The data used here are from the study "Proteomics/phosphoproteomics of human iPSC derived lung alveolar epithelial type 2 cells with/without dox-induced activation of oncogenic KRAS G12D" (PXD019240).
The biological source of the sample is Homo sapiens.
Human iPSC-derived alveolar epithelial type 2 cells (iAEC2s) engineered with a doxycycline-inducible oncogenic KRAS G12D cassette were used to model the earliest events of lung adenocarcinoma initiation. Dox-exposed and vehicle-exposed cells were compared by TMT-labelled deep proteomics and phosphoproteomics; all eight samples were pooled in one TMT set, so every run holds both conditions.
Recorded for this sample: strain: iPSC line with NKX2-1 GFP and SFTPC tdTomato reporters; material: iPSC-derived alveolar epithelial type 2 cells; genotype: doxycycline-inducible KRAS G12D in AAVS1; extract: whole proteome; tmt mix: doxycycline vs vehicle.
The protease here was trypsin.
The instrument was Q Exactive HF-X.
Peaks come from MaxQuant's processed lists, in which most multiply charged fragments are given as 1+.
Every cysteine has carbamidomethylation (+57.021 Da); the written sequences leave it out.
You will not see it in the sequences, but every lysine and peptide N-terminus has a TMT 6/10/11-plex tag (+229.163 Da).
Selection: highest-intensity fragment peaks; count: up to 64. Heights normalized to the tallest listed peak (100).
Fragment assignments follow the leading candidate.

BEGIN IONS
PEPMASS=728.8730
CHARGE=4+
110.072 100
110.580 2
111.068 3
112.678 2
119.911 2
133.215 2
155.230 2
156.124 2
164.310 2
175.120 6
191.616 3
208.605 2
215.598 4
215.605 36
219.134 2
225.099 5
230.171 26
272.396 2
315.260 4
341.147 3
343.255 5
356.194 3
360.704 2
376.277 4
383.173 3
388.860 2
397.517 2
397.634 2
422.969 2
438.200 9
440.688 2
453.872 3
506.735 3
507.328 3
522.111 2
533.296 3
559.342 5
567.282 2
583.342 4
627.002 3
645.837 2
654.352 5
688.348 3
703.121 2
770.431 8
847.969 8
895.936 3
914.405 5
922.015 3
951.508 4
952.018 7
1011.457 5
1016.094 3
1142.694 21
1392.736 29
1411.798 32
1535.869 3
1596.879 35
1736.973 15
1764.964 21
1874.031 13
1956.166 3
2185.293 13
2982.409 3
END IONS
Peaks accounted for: 219.134: y_2 | 356.194: y_3 | 914.405: y_9 | 1011.457: y_10 | 343.255: b_1 | 507.328: b_5^2+ | 1142.694: b_6 | 1411.798: b_9 | 770.431: b_10^2+ | 1596.879: b_11 | 1764.964: b_13 | 951.508: b_14^2+ | 315.260: a_1 | 1736.973: a_13 | 225.099: int. SH | 341.147: int. PGAD | 438.200: int. PPGAD | 110.072: imm(H) | 230.171: whole tag
Sequence: LQGQKEPGDQGPAHPPGADMSHSL [90%]
PTMs: only the fixed ones
Formula: C119[13C]8H200N34[15N]2O40S
Theoretical neutral mass: 2911.4652 Da
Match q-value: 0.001
Protein match: Small ribosomal subunit protein uS2m (MRPS2, Q9Y399)
Residues: 273-296
Species: Homo sapiens
Order taken from the database: Q2-K5, P7-D9, P12-A13, P16-S21, S23-L24